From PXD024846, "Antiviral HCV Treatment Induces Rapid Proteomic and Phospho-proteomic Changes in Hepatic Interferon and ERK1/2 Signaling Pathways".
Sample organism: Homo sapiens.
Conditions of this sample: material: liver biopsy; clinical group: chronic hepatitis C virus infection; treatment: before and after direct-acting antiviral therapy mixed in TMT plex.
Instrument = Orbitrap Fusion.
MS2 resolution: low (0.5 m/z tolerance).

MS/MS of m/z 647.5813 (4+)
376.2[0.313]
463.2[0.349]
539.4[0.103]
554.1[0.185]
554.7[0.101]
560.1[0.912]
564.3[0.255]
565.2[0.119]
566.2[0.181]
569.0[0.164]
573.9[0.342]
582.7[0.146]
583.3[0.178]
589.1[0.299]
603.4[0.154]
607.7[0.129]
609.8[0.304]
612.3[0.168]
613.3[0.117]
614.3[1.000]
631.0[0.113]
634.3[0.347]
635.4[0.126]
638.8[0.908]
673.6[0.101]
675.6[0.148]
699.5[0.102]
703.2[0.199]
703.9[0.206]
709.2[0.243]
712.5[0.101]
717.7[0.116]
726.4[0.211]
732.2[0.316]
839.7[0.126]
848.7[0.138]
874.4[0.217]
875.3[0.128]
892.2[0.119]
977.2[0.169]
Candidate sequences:
1) [TMT6plex]-LPS[Phospho]PTSPFSSLSQDQAATSK[TMT6plex] | moderate
2) [TMT6plex]-LPSPTS[Phospho]PFSSLSQDQAATSK[TMT6plex] | very low
Positional isomers that this scan does not fully resolve.
Species: Homo sapiens
Observed mass: 2586.296 Da
Identified fragments under the best match: y1 at 376.2, y2 at 463.2, y8²⁺ at 539.4, y3 at 564.3, y3 M+1 at 565.2, b11²⁺ at 712.5, y12²⁺ at 726.4, y14²⁺ at 848.7, b6-H2O at 874.4, b6-H2O M+1 at 875.3, b16²⁺ at 977.2